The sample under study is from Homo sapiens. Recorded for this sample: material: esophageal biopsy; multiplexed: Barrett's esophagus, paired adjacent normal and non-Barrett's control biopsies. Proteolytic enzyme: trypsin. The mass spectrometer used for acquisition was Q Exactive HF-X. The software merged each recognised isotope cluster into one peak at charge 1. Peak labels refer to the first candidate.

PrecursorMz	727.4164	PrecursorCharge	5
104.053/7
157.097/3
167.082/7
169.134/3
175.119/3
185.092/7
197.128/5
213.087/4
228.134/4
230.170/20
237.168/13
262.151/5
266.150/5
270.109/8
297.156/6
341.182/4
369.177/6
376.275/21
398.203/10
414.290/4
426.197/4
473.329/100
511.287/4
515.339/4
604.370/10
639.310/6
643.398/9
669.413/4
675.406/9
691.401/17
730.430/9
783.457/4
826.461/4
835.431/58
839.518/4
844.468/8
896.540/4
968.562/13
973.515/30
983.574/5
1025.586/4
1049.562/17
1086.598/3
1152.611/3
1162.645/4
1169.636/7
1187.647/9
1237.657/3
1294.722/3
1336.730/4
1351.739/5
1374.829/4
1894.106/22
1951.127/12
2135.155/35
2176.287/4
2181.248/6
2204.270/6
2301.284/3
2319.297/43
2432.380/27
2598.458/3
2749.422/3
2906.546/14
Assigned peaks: 376.275 (y1 +K[+229.1629]); 473.329 (y2 +P); 237.168 (y2++); 604.370 (y3 +M); 691.401 (y4 +S); 270.109 (b3 +GPD); 369.177 (b4 +V); 839.518 (b6 +K[+229.1629]L); 968.562 (b7 +E); 1025.586 (b8 +G); 1237.657 (b10 +PD); 1336.730 (b11 +V); 1894.106 (b14 +SLK[+229.1629]); 1951.127 (b15 +G); 2204.270 (b18 +PGV); 2319.297 (b19 +D); 2432.380 (b20 +L); 1086.598 (b28+++); 2301.284 (b19-H2O); 2598.458 (b22-H2O); 341.182 (a4); 2176.287 (a18); 157.097 (int GV); 167.082 (int PS-H2O); 185.092 (int PS); 213.087 (int PD); 228.134 (int NL); 398.203 (int PSVN); 511.287 (int PSVNL); 669.413 (int PDVK[+229.1629]); 104.053 (immonium M); 230.170 (tag ion)
Likeliest peptide: GPDVK[+229.1629]LEGPDVSLK[+229.1629]GPGVDLPSVNLSMPK[+229.1629], high
Chemical formula: C154[13C]12H277N36[15N]3O48S | Precursor error: -0.3 ppm | Source protein: Neuroblast differentiation-associated protein AHNAK (AHNAK, Q09666) | Species: Homo sapiens | Precursor neutral mass: 3632.046 Da